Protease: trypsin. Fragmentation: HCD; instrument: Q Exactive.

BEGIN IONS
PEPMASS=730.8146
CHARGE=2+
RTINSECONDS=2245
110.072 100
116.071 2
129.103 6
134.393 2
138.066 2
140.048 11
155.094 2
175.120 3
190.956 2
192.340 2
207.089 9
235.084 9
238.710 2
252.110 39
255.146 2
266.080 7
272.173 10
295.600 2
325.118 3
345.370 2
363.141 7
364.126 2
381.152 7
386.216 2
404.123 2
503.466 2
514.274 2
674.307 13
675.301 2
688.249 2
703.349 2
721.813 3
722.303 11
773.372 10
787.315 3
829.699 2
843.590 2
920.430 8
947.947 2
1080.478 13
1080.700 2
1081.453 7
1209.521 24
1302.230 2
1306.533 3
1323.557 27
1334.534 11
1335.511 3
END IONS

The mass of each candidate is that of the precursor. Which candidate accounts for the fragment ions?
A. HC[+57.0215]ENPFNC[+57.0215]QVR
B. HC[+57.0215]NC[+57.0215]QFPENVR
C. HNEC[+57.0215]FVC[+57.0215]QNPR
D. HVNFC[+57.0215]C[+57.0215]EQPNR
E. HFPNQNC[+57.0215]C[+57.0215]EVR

Pick C, HNEC[+57.0215]FVC[+57.0215]QNPR. How many b and y ions does each candidate match? 3 for A, 2 for B, 14 for C, 4 for D and 2 for E.

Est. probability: 0.99
What each peak is:
- y1, 175.120
- y2, 272.173
- y3, 386.216
- y4, 514.274
- y5, 674.307
- y6, 773.372
- y7, 920.430
- y8, 1080.478
- y9, 1209.521
- y10, 1323.557
- b2, 252.110
- b3, 381.152
- b5, 688.249
- b6, 787.315
- y2-NH3, 255.146
- y10-NH3, 1306.533
- b2-NH3, 235.084
- b3-H2O, 363.141
- b3-NH3, 364.126
- parent-H2O^2, 721.813
- parent-NH3^2, 722.303
- internal NEC[+57.0215], 404.123
- Imm-H, 110.072